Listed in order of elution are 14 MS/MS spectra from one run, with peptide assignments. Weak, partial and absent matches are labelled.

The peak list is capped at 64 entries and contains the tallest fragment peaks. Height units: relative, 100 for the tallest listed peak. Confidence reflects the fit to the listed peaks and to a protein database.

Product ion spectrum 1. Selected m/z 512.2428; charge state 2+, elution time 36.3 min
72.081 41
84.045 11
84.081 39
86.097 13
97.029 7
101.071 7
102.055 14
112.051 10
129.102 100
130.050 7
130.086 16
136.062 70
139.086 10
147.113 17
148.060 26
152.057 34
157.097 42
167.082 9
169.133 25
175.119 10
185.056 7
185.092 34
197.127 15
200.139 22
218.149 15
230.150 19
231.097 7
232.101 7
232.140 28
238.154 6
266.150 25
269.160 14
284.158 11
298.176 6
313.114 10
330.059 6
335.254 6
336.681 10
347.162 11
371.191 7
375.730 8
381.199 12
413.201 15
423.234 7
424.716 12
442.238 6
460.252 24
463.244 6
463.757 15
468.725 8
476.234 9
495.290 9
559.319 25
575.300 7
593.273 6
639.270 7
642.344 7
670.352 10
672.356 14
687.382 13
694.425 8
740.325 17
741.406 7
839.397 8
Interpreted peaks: y1 +E at 148.060 | y5 at 639.270 | y6 +T at 740.325 | y7 +V at 839.397 | y8++ +P at 468.725 | b2 +SP at 185.092 | b3 +V at 284.158 | y1-H2O at 130.050 | y4-H3PO4 at 413.201 | y6-H3PO4 at 642.344 | y7-H3PO4 at 741.406 | b2-H2O at 167.082 | b3-H2O at 266.150 | b5-H2O at 495.290 | a2 at 157.097 | precursor-H3PO4++ at 463.244 | int. PVT at 298.176 | imm(V) at 72.081 | imm(E-H2O) at 84.045 | imm(K-NH3) at 84.081 | imm(E) at 102.055
Best hit: SPVTKS[Phospho]PVE (prob. 90%) or SPVT[Phospho]KSPVE (prob. 5%)
The fragments leave the site open.
Calculated monoisotopic mass: 1022.4685 Da
Precursor error: +2.4 ppm

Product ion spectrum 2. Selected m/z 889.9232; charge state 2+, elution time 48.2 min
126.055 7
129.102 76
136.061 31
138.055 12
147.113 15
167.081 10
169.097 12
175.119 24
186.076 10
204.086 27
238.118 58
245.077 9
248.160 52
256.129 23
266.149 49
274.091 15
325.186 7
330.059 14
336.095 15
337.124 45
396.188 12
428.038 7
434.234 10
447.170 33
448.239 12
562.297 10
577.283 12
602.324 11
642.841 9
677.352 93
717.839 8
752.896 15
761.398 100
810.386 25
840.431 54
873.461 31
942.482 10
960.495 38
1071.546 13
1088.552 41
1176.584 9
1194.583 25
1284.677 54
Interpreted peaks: y1 +K at 147.113 | y2 +T at 248.160 | y4 +AE at 448.239 | y5 +E at 577.283 | y8 +PAK at 873.461 | y9 +S at 960.495 | y10 +Q at 1088.552 | y12 +PV at 1284.677 | y12++ at 642.841 | y15++ +PAS[Phospho] at 810.386 | b3 +SAP at 256.129 | y1-H2O at 129.102 | y9-H2O at 942.482 | y13-H3PO4++ at 677.352 | y15-H3PO4++ at 761.398 | b3-H2O at 238.118 | b5-H3PO4 at 396.188 | precursor-H3PO4++ at 840.431 | int. AP at 169.097 | int. PVQ at 325.186 | int. PAS[Phospho] at 336.095
Best hit: SAPAS[Phospho]PVQSPAKEAETK with an M+1 precursor (prob. 99%)
Calculated monoisotopic mass: 1776.8295 Da
Protein's organism: Macaca mulatta

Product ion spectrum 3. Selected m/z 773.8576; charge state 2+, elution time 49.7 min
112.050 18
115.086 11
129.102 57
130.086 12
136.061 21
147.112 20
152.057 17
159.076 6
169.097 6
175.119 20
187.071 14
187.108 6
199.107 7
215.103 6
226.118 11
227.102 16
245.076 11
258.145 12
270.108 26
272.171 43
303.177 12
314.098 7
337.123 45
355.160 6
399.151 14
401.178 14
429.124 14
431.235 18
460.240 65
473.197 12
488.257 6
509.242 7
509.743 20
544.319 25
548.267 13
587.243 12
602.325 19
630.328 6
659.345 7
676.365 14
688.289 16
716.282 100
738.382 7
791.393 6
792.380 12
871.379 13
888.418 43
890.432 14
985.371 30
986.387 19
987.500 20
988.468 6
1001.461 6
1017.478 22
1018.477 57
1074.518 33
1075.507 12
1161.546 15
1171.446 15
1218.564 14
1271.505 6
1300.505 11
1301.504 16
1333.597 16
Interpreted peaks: y1 +R at 175.119 | y2 +Q at 303.177 | y3 +Q at 431.235 | y4 +I at 544.319 | y5 +D at 659.345 | y7 +DN at 888.418 | y9 +SV at 1074.518 | y10 +S at 1161.546 | y11 +G at 1218.564 | y12 +N[Deamidated] at 1333.597 | b5 at 473.197 | y7-NH3 at 871.379
Best hit: VNN[Deamidated]GSSVDNDIQQR (prob. 65%) or VN[Deamidated]NGSSVDNDIQQR (prob. 35%)
The fragments leave the site open.

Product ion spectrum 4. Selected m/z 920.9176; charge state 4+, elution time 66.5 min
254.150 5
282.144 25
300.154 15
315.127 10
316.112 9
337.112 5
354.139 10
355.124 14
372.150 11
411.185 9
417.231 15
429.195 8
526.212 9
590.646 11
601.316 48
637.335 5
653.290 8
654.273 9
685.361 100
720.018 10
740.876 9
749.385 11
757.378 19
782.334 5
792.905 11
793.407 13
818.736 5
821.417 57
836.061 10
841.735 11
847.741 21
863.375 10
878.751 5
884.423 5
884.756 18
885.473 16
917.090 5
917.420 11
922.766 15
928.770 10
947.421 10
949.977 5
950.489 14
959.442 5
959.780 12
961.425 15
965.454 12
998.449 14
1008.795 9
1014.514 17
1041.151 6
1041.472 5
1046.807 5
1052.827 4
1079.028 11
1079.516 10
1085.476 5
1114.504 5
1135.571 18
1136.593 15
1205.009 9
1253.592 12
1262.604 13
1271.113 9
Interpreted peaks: y7++ at 417.231 | y11++ at 601.316 | y13++ +PA at 685.361 | y14++ +Q at 749.385 | y15++ +S at 792.905 | y16++ +G at 821.417 | y17++ +K at 885.473 | y17+++ at 590.646 | y18++ +E at 949.977 | y19++ +E at 1014.514 | y20++ +E at 1079.028 | y21++ +L at 1135.571 | y21+++ at 757.378 | b3 +EVA at 300.154 | b4 +E at 429.195 | b9 at 1041.472 | y14-NH3++ at 740.876 | y24-H3PO4++ at 1271.113 | b3-H2O at 282.144 | b4-H2O at 411.185 | b5-NH3 at 526.212 | b6-H2O at 653.290 | b6-NH3 at 654.273 | b7-NH3 at 782.334 | int. AEN at 315.127 | int. ENQ-H2O at 354.139 | int. ENQ at 372.150 | y15++ 13C at 793.407
Best hit: EVAENQQNQS[Phospho]SDLEEEKGSQPAPAAESQSSLRR with an M+1 precursor (prob. 50%) or EVAENQQNQSS[Phospho]DLEEEKGSQPAPAAESQSSLRR with an M+1 precursor (prob. 30%)
The fragments leave the site open.

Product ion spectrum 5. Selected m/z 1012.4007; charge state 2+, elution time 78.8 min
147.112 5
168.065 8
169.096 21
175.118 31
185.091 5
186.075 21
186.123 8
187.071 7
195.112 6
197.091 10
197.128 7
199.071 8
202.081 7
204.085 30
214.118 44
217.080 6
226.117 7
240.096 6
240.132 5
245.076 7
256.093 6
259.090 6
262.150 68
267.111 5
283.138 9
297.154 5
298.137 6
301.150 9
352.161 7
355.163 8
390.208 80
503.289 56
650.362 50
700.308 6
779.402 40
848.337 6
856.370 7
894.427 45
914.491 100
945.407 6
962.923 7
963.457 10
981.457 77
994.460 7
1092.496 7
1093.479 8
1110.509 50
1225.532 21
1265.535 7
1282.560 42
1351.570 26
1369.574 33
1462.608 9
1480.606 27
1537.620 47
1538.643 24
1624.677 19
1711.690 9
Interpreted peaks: y1 +R at 175.118 | y2 +S at 262.150 | y3 +Q at 390.208 | y4 +L at 503.289 | y5 +F at 650.362 | y6 +E at 779.402 | y7 +D at 894.427 | y8 +S at 981.457 | y9 +E at 1110.509 | y10 +D at 1225.532 | y11 +G at 1282.560 | b2 +VN at 214.118 | b3 +S at 301.150 | y8-H2O at 963.457 | y9-H2O at 1092.496 | y9-NH3 at 1093.479 | y11-NH3 at 1265.535 | y12-H3PO4 at 1351.570 | y13-H3PO4 at 1480.606 | y14-H3PO4 at 1537.620 | y15-H3PO4 at 1624.677 | y16-H3PO4 at 1711.690 | b2-NH3 at 197.091 | b3-H2O at 283.138 | a2 at 186.123 | int. GE at 187.071 | int. ES-H2O at 199.071 | int. NS at 202.081 | int. ES at 217.080 | int. DE at 245.076
Best hit: VNSSGES[Phospho]GDESDEFLQSR with an M+1 precursor (prob. 65%) or VNSS[Phospho]GESGDESDEFLQSR with an M+1 precursor (prob. 35%)
The fragments leave the site open.

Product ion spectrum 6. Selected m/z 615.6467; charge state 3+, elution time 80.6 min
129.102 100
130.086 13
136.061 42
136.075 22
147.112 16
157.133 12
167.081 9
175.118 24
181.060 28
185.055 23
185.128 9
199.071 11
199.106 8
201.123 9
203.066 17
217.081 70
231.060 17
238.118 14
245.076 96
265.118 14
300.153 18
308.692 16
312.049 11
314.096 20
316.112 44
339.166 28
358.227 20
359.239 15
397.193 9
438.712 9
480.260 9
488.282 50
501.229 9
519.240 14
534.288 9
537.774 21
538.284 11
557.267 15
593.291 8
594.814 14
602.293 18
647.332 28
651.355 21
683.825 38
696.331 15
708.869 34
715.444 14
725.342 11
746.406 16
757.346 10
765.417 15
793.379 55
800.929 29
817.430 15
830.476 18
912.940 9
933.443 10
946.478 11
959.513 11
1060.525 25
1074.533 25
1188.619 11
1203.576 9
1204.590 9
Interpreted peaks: y1 +K at 147.112 | y4 +Q[Deamidated]QD at 519.240 | y5 +K at 647.332 | y6 +V at 746.406 | y8 +EA at 946.478 | y9 +N at 1060.525 | y10 +K at 1188.619 | y10++ at 594.814 | y11++ +I at 651.355 | y12++ +D at 708.869 | y13++ +L at 765.417 | y14++ +A at 800.929 | y14+++ at 534.288 | b2 +DE at 245.076 | b3 +A at 316.112 | y1-H2O at 129.102 | y1-NH3 at 130.086 | y4-H2O at 501.229 | a2 at 217.081 | int. ALD at 300.153
Best hit: DEALDIKNEAVKQ[Deamidated]QDK (prob. 55%) or DEALDIKNEAVKQQ[Deamidated]DK (prob. 45%)
The fragments leave the site open.

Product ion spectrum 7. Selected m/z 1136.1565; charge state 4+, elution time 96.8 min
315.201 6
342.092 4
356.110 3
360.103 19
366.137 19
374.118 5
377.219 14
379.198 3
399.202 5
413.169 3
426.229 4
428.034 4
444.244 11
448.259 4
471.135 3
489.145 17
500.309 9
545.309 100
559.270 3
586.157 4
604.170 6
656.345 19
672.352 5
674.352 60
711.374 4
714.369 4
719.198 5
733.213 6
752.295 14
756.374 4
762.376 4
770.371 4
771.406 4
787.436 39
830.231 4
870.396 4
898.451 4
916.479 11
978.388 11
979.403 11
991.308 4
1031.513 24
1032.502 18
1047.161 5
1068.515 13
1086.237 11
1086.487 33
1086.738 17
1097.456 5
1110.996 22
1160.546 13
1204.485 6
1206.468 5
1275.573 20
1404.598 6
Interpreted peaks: y3 +VMK at 377.219 | y4 +A at 448.259 | y5 +P at 545.309 | y6 +E at 674.352 | y7 +I at 787.436 | y8 +E at 916.479 | y9 +D at 1031.513 | y10 +E at 1160.546 | y11 +D at 1275.573 | y6-H2O at 656.345 | b8-H3PO4 at 870.396 | int. EDD-H2O at 342.092 | int. DEE-H2O at 356.110 | int. EDD at 360.103 | int. DEE at 374.118 | int. PAVM at 399.202 | int. EEDD at 489.145
Best hit: NAKKEDS[Phospho]DEEEEDDSEEDDEDDEDEDEDEDEIEPAVMK with an M+1 precursor (prob. 40%) or NAKKEDSDEEEEDDS[Phospho]EEDDEDDEDEDEDEDEIEPAVMK with an M+1 precursor (prob. 35%) or N[Deamidated]AKKEDSDEEEEDDS[Phospho]EEDDEDDEDEDEDEDEIEPAVMK (prob. 15%)

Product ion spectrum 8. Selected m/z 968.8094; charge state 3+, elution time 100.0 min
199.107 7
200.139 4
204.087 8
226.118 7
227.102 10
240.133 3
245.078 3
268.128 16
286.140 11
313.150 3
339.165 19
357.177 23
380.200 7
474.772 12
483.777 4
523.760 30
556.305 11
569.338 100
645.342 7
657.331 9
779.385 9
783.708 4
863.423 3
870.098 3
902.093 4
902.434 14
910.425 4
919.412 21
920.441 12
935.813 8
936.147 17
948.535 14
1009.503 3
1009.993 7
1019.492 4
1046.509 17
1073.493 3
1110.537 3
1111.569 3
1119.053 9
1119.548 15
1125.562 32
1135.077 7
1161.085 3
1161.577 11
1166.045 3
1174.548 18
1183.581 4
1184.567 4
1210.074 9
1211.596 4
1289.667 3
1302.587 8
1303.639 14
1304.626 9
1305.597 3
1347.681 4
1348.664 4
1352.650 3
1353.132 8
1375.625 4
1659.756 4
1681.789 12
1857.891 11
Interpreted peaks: y5 at 569.338 | y9 at 1046.509 | y9++ at 523.760 | y22++ at 1174.548 | y23++ +A at 1210.074 | y26++ +PST at 1352.650 | y26+++ at 902.093 | b2 +KA at 200.139 | b6 at 556.305 | b19 at 1857.891 | y9-H3PO4 at 948.535 | y9-H3PO4++ at 474.772 | y12-H2O++ at 657.331 | y20-H2O++ at 1073.493 | y22-NH3++ at 1166.045 | y23-H3PO4++ at 1161.085 | y24-H3PO4++ at 1211.596 | y26-H3PO4++ at 1303.639 | b12-H2O at 1125.562 | b18-NH3++ at 863.423 | b19-H2O++ at 920.441 | b23-H3PO4++ at 1119.053 | precursor-H3PO4+++ at 935.813 | int. PQ at 226.118 | int. PST-H2O at 268.128 | int. PST at 286.140 | int. APST at 357.177 | y26+++ 13C at 902.434 | precursor-H3PO4+++ 13C at 936.147 | b23-H3PO4++ 13C at 1119.548 | y23-H3PO4++ 13C at 1161.577
Best hit: KAPSTAPSTSQSGFPQVAN[Deamidated]GPRS[Phospho]PPSLR with an M+1 precursor (prob. 40%)

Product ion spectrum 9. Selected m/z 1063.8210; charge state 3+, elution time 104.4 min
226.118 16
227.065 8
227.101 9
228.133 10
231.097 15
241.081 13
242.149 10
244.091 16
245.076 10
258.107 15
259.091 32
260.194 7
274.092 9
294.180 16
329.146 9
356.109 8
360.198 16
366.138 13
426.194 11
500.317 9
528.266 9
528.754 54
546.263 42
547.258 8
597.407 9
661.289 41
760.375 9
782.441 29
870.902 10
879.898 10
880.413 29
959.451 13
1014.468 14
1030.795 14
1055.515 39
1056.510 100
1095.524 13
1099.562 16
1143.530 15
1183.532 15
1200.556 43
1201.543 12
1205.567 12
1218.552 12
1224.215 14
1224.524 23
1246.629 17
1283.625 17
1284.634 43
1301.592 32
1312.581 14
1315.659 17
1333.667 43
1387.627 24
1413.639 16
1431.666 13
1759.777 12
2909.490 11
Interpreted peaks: y3 +GQR at 360.198 | y5 +GE at 546.263 | y6 +N[Deamidated] at 661.289 | y9 +GLQ at 959.451 | y10 +P at 1056.510 | y10++ at 528.754 | y11 +S at 1143.530 | y12 +G at 1200.556 | y13 +T at 1301.592 | y18++ at 879.898 | b7 at 880.413 | b12 at 1431.666 | b16 at 1759.777 | y12-NH3 at 1183.532 | y18-H2O++ at 870.902 | b7-H3PO4 at 782.441 | b10-H3PO4 at 1099.562 | b11-H3PO4 at 1246.629 | b12-H3PO4 at 1333.667 | b12-H2O at 1413.639 | b22-H3PO4++ at 1095.524 | int. TE at 231.097 | int. LQ at 242.149 | int. QN[Deamidated] at 244.091 | int. SPSG at 329.146
Best hit: T[Phospho]TLSRLQSTEFSPSGSETGSPGLQN[Deamidated]GEGQR (prob. 90%)
Calculated monoisotopic mass: 3188.4259 Da
Precursor error: +4.8 ppm
Protein's organism: Macaca mulatta

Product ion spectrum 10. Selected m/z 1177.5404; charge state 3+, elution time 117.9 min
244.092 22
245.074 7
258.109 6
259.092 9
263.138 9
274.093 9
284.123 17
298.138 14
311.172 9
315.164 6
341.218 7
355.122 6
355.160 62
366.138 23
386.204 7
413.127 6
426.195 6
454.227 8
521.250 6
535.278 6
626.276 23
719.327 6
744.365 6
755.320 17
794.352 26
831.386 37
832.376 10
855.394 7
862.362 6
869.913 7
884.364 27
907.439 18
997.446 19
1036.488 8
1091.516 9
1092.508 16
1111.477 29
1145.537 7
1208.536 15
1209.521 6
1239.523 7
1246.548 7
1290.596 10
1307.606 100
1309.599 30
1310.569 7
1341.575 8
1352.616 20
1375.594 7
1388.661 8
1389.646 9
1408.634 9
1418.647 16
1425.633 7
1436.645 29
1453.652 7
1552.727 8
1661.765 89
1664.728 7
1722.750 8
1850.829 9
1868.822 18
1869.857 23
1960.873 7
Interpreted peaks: y4 at 454.227 | y6 +GD at 626.276 | y7 +E at 755.320 | y8 +E at 884.364 | y9 +I at 997.446 | y10 +N at 1111.477 | y12 +PV at 1307.606 | y13 +E at 1436.645 | y15 +PQ at 1661.765 | y15++ at 831.386 | b2 +YV at 263.138 | b11 at 1239.523 | b12 +I at 1352.616 | b13 +T at 1453.652 | b14 +V at 1552.727 | b17 +QGM at 1868.822 | y12-NH3 at 1290.596 | y13-H2O at 1418.647 | y18-NH3 at 1960.873 | b15-NH3++ at 832.376 | b17-H2O at 1850.829 | int. QE at 258.109 | int. EE at 259.092 | int. PVN at 311.172 | int. PQE at 355.160 | int. TVQG at 386.204
Best hit: YVSSEGTEKEEITVQGMPQEPVNIEEGDGYSK with an M+1 precursor (prob. 65%) or YVSSEGTEKEEITVQ[Deamidated]GMPQEPVNIEEGDGYSK (prob. 20%)
A deamidated peptide is hard to tell from a heavier isotope of the unmodified one.

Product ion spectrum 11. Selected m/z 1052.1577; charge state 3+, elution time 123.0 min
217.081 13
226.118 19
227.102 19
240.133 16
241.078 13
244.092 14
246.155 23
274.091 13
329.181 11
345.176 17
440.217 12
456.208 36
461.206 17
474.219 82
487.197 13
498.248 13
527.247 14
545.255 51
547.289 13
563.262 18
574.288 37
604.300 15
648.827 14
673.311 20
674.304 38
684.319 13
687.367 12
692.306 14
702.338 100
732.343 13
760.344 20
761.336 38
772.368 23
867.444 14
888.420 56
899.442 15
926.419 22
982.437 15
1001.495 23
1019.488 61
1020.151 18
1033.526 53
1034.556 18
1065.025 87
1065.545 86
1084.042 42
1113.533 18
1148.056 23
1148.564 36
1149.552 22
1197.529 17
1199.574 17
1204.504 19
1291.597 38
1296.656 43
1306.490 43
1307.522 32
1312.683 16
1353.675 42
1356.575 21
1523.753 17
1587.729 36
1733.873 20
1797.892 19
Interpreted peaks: y2 +AR at 246.155 | y6 at 702.338 | y7 +W at 888.420 | y8 +L at 1001.495 | y11 +PPT at 1296.656 | y11++ at 648.827 | y12 +G at 1353.675 | y14 +SM[Oxidation] at 1587.729 | y16 +PI at 1797.892 | y16++ at 899.442 | y19++ +PPH at 1065.025 | b2 +SE at 217.081 | b3 +K at 345.176 | b4 +E at 474.219 | b5 +A at 545.255 | b6 +Q at 673.311 | b7 +S at 760.344 | y14-CH4SO at 1523.753 | y16-CH4SO at 1733.873 | y16-CH4SO++ at 867.444 | y21-H3PO4++ at 1148.056 | b4-H2O at 456.208 | b5-H2O at 527.247 | b9-H3PO4 at 926.419 | int. PE at 227.102 | int. KEA at 329.181 | y21-H3PO4++ 13C at 1148.564
Best hit: SEKEAQSPS[Phospho]PPHPISM[Oxidation]GPPTLWPETEAR with an M+2 precursor (prob. 90%) or SEKEAQSPS[Phospho]PPHP[Oxidation]ISMGPPTLWPETEAR with an M+2 precursor (prob. 5%)
The fragments leave the site open.
Calculated monoisotopic mass: 3151.4322 Da

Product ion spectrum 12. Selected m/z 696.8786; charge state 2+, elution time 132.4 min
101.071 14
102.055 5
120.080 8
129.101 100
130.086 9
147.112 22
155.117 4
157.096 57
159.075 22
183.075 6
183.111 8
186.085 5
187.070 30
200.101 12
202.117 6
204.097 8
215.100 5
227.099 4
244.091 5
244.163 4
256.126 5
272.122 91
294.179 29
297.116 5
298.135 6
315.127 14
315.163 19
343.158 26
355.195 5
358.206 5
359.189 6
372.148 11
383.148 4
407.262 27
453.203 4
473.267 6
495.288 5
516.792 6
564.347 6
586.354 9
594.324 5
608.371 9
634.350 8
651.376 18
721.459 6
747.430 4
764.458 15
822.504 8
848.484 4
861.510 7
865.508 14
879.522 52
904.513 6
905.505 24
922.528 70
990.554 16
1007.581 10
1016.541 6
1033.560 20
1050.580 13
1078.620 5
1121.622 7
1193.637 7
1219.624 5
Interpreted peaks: y1 +K at 147.112 | y2 +F at 294.179 | y3 +I at 407.262 | y4 +R[Deamidated] at 564.347 | y5 +S at 651.376 | y6 +L at 764.458 | y7 +T at 865.508 | y8 +G at 922.528 | y9 +Q at 1050.580 | y10 +A at 1121.622 | b2 +GV at 157.096 | b3 +D at 272.122 | b4 +A at 343.158 | y1-NH3 at 130.086 | y5-NH3 at 634.350 | y6-NH3 at 747.430 | y7-NH3 at 848.484 | y8-H2O at 904.513 | y8-NH3 at 905.505 | y9-NH3 at 1033.560 | y9-H2O++ at 516.792 | y11-NH3 at 1219.624 | b5-H2O at 453.203 | a2 at 129.101 | a4 at 315.163 | int. GT at 159.075 | int. QG at 186.085 | int. DA at 187.070 | int. AQ at 200.101 | int. VD at 215.100 | int. DAQ at 315.127 | int. LSR[Deamidated] at 358.206 | int. GTLS at 359.189 | int. DAQG at 372.148 | imm(Q) at 101.071 | imm(F) at 120.080
Best hit: GVDAQGTLSR[Deamidated]IFK (prob. 90%)
Calculated monoisotopic mass: 1391.7409 Da
Precursor error: +1.3 ppm

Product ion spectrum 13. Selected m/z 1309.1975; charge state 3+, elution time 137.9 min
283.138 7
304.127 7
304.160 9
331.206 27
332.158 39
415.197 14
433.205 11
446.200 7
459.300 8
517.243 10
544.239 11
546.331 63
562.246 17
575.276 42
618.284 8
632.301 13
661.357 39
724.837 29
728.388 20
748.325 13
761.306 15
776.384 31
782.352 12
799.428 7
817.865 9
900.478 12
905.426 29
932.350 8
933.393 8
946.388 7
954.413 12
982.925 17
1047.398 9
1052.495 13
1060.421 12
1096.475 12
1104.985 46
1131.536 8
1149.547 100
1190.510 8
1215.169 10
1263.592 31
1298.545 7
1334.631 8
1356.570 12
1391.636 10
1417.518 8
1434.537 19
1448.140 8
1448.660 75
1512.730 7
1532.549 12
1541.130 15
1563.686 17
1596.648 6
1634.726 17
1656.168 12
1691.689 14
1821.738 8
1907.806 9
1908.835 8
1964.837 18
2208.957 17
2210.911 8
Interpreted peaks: y3 +GVR at 331.206 | y4 +K at 459.300 | y5 +S at 546.331 | y6 +D at 661.357 | y7 +D at 776.384 | y8 +E at 905.426 | y9 +F at 1052.495 | y10 +P at 1149.547 | y10++ at 575.276 | y11 +N at 1263.592 | y11++ at 632.301 | y12 +A at 1334.631 | y13 +G at 1391.636 | y14 +G at 1448.660 | y14++ at 724.837 | y15 +N[Deamidated] at 1563.686 | y15++ at 782.352 | y16 +A at 1634.726 | y16++ at 817.865 | b3 +GQP at 283.138 | b4 +Y at 446.200 | b5 +A at 517.243 | b6 +T at 618.284 | b8 +EW at 933.393 | y10-H2O at 1131.536 | y30-H3PO4++ at 1541.130 | y32-H3PO4++ at 1656.168 | y33-H3PO4++ at 1691.689 | y35-H3PO4++ at 1821.738 | int. PYA at 332.158 | int. PYAT at 433.205 | int. PYATE at 562.246 | int. PYATEW at 748.325
Best hit: GQPYATEWSDDESGNPFGGS[Phospho]EAN[Deamidated]GGANPFEDDSKGVR (prob. 90%)
Calculated monoisotopic mass: 3924.5660 Da
Precursor error: +1.2 ppm
Protein's organism: Macaca mulatta

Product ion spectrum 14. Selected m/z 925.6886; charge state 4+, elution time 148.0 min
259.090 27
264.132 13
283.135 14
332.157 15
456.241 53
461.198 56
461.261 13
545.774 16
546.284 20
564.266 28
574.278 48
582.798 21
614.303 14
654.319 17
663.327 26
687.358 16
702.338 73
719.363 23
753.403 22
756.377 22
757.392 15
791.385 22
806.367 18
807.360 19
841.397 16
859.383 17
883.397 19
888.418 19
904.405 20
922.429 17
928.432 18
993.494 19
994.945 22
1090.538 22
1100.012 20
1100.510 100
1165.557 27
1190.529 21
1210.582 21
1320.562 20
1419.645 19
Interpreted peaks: y4 at 456.241 | y7 +SPI at 753.403 | y11++ at 582.798 | b3 +SPF at 332.157 | b4 +E at 461.198 | b5 +I at 574.278 | b6 +I at 687.358 | y9-NH3 at 993.494 | b7-H3PO4 at 756.377 | a5 at 546.284 | int. PGQ at 283.135
Best hit: SPFEIIS[Phospho]PPAS[Phospho]PPEMVGQRVPSAPGQESPIPDPK with an M+1 precursor (prob. 25%) or SPFEIISPPAS[Phospho]PPEMVGQRVPS[Phospho]APGQESPIPDPK with an M+1 precursor (prob. 15%) or SPFEIIS[Phospho]PPASPPEMVGQRVPS[Phospho]APGQESPIPDPK with an M+1 precursor (prob. 10%)
The fragments leave the site open.

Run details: The study's record names Macaca mulatta and Rattus norvegicus. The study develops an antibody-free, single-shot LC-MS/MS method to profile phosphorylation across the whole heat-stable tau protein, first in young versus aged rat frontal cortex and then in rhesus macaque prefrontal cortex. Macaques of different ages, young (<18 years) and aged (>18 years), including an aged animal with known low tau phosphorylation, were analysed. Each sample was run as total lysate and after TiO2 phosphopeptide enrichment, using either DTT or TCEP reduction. Sample details: material: dorsolateral prefrontal cortex; time: 19.5 years of age; age group: aged, low tau phosphorylation; extract: heat-stable fraction, TiO2 phosphopeptide enrichment. The digest was prepared with trypsin. For these measurements the instrument was Q Exactive.